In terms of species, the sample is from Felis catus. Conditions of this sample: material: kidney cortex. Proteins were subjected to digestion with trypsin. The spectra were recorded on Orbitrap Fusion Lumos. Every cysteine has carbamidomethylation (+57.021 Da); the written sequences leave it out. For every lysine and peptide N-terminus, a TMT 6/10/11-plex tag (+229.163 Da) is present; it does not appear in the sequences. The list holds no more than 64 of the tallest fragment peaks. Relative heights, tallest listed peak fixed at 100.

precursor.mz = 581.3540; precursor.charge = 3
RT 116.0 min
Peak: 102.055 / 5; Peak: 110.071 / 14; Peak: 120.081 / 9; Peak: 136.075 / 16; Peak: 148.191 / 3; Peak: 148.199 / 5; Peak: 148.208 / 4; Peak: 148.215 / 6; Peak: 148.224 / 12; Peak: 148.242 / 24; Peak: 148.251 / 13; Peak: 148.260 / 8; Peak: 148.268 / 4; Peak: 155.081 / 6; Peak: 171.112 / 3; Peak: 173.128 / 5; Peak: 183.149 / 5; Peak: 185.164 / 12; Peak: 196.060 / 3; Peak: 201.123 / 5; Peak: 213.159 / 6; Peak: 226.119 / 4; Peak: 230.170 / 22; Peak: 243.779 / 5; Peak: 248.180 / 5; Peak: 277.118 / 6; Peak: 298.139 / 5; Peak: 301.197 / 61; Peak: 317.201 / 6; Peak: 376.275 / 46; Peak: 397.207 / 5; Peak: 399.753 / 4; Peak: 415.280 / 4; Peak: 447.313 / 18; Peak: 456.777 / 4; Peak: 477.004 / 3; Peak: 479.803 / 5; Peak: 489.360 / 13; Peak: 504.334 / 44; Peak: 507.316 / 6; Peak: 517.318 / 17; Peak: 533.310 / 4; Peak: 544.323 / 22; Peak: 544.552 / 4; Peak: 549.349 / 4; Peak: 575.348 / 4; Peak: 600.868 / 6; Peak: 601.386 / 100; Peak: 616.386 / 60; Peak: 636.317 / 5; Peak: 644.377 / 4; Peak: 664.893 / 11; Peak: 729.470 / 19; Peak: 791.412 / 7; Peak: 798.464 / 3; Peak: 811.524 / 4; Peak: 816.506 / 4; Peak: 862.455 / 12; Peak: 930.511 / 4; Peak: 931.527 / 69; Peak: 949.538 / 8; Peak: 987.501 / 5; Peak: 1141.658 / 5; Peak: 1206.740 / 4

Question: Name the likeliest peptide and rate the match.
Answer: SSLVISDPIPGAK
ID confidence: 99%

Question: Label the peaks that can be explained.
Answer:
601.386	y4
931.527	b7
301.197	y4^2
616.386	b4
376.275	y1
504.334	y3
230.170	intact tag
729.470	b5
447.313	y2
517.318	b3
185.164	int(LV-CO)
317.201	b1
213.159	int(LV)
155.081	int(PG)
1141.658	b9
201.123	int(SL)
173.128	int(SL-CO)
816.506	b6
811.524	y6
575.348	precursor-H2O^3
226.119	int(PGA)

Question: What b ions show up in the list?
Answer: b1, b3, b4, b5, b6, b7 and b9.